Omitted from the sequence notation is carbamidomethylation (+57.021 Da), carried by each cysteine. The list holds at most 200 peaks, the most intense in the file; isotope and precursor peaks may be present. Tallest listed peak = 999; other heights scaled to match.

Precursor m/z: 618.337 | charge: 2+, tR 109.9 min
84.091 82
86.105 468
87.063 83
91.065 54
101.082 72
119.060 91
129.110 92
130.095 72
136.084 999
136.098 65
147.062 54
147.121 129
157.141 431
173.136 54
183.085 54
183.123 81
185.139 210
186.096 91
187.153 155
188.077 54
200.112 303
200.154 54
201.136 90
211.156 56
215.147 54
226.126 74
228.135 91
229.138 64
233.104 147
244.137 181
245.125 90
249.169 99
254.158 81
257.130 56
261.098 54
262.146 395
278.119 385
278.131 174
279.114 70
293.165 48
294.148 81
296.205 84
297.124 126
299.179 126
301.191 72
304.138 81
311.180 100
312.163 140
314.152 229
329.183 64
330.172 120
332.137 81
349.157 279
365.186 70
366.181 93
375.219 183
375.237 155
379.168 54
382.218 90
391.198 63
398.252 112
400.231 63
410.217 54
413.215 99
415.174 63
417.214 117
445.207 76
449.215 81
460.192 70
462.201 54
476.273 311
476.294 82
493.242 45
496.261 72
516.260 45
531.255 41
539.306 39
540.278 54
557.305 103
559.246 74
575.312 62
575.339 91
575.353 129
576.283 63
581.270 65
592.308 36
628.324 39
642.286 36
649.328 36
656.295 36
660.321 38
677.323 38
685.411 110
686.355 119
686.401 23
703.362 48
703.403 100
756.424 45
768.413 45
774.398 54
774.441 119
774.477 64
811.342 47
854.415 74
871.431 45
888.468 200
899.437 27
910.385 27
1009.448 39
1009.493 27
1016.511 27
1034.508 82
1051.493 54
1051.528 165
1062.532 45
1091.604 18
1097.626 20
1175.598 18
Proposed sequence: ALYNAQVTLDK
Estimated probability: 90%
PTMs: none
Elemental formula: C55H90N14O18
Matched intensity: 11%
Fragment annotation: 476.273: y4+ | 888.468: y8+ | 375.219: y3+ | 1051.528: y9+ | 774.441: y7+ | 703.403: y6+ | 575.339: y5+ | 1034.508: y9-NH3+ | 445.207: b4-NH3+ | 756.424: y7-H2O+

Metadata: Sample conditions: organism: Helicobacter pylori. The sample was digested using trypsin.